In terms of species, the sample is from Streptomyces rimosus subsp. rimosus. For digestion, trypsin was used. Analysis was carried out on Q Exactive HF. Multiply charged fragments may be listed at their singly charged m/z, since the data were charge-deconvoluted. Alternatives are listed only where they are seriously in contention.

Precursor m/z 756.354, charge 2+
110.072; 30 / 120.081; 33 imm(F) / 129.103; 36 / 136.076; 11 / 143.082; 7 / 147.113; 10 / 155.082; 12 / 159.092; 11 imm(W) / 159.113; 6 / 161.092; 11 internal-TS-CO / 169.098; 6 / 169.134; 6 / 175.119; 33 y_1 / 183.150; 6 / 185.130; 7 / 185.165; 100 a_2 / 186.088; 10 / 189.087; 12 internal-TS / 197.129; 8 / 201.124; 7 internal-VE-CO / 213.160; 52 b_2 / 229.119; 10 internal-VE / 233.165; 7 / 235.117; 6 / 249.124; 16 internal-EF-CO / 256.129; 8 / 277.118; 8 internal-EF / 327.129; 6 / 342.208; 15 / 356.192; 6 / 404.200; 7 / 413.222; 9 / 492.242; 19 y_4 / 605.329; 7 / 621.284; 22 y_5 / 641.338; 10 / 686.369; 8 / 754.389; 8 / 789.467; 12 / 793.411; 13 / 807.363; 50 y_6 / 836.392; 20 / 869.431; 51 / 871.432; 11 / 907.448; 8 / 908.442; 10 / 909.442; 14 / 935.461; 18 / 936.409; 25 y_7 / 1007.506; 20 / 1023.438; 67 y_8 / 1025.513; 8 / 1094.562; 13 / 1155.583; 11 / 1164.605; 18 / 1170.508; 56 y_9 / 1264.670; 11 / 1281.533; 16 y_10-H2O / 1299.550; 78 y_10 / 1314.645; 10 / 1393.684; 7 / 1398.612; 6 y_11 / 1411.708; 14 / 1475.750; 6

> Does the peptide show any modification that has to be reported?
No.

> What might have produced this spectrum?
- LVEFSEWETSER [secure, 99%]

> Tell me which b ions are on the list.
b2.

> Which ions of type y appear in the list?
y1, y4, y5, y6, y7, y8, y9, y10 and y11.

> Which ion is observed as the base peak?
m/z: 185.165 | Ion: a_2 | Description: the first 2 residues (LV), charge 1+, minus CO